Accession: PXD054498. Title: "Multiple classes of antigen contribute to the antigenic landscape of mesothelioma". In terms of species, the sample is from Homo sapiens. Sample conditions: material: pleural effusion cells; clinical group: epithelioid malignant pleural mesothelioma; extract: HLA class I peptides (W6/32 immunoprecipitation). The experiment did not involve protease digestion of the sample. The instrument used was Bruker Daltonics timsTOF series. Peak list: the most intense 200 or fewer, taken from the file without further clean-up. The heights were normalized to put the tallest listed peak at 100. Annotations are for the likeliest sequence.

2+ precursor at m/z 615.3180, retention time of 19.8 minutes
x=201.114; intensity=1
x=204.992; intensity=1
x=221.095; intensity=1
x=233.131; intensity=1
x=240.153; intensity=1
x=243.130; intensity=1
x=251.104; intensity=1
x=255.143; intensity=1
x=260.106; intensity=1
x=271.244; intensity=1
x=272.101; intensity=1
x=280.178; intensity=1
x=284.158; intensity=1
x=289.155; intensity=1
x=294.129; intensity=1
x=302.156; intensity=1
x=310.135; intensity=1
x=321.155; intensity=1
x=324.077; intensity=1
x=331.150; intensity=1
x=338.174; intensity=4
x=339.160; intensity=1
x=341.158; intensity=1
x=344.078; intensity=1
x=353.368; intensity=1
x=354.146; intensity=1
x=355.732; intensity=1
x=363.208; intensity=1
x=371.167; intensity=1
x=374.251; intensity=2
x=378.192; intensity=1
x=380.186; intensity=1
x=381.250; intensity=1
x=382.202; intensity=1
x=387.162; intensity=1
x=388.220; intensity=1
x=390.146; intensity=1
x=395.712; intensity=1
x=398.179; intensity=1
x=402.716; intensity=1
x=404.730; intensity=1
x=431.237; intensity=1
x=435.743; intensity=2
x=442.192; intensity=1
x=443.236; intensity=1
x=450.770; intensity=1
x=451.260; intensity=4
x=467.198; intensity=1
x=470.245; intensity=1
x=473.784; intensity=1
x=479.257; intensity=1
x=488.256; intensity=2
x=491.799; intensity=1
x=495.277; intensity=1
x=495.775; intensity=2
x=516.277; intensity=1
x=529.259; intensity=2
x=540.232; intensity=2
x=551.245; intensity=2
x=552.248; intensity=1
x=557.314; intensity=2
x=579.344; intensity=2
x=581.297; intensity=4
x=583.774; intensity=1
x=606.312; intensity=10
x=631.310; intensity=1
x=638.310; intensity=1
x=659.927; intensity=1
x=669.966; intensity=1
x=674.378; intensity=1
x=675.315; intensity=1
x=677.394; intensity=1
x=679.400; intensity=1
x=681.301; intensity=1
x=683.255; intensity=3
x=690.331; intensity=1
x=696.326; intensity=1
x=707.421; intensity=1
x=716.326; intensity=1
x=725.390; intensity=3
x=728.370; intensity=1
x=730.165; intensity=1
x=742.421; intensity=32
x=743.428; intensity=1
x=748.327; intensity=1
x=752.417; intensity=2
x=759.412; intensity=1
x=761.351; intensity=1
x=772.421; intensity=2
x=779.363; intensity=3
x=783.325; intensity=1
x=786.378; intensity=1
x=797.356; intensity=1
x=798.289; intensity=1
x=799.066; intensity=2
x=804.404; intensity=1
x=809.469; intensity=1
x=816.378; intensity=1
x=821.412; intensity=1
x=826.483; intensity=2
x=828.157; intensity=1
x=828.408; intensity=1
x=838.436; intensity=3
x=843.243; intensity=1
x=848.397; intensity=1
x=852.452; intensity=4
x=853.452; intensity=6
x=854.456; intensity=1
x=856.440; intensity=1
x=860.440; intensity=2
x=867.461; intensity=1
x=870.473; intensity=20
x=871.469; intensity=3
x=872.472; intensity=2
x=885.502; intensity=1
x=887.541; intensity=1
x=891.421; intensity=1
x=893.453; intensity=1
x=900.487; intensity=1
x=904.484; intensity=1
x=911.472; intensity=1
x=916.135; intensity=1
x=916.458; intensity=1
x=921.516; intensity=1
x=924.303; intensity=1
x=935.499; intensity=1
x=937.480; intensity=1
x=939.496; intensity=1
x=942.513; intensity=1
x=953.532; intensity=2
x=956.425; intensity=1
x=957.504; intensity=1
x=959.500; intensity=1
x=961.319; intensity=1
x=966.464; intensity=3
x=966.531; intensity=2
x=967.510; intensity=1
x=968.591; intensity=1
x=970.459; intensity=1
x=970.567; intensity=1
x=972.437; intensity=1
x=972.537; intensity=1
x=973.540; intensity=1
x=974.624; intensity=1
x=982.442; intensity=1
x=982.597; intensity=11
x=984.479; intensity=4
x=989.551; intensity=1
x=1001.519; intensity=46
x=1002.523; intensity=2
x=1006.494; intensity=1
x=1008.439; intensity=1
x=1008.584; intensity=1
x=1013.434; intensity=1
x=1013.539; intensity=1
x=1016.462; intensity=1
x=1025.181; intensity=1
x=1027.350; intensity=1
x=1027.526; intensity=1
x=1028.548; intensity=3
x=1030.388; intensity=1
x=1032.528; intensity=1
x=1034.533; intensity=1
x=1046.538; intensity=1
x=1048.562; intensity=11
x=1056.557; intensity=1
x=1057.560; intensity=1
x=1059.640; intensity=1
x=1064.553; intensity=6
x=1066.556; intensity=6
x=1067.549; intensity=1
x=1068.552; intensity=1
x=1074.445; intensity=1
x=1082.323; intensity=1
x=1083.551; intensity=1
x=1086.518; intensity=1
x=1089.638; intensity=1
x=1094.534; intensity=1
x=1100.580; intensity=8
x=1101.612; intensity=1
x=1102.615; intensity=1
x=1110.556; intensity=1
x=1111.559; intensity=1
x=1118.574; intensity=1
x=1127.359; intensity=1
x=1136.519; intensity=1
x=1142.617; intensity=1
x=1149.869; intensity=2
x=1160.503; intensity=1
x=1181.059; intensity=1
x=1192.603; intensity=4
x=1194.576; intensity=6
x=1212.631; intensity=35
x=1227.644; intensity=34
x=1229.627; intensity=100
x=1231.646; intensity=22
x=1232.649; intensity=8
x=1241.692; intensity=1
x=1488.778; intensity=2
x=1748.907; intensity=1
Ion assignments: 338.174 = y2, 451.260 = y3, 742.421 = y5, 870.473 = y6, 435.743 = y6^2, 1001.519 = y7, 1100.580 = y8, 779.363 = b6, 1048.562 = b8, 321.155 = y2-17, 725.390 = y5-17, 363.208 = y5-17^2, 853.452 = y6-17, 984.479 = y7-17, 1083.551 = y8-17, 761.351 = b6-18, 516.277 = b8-17^2, 201.114 = a2, 606.312 = prec-18^2, 1229.627 = prec, 743.428 = y5 iso1, 854.456 = y6-17 iso1, 871.469 = y6 iso1, 872.472 = y6 iso2, 1002.523 = y7 iso1
Proposed sequence: EVMQKYIRY
Match probability: 0.99
Alternatives: none
Modified residues: none | Calculated monoisotopic mass: 1228.6274 Da | Mass error: -4.9 ppm | Share of listed intensity explained: 49% | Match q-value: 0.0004 | Protein match: tRNA-dihydrouridine(20) synthase [NAD(P)+]-like (DUS2, Q9NX74) | Taxon: Homo sapiens | Neutral mass: 1228.621 Da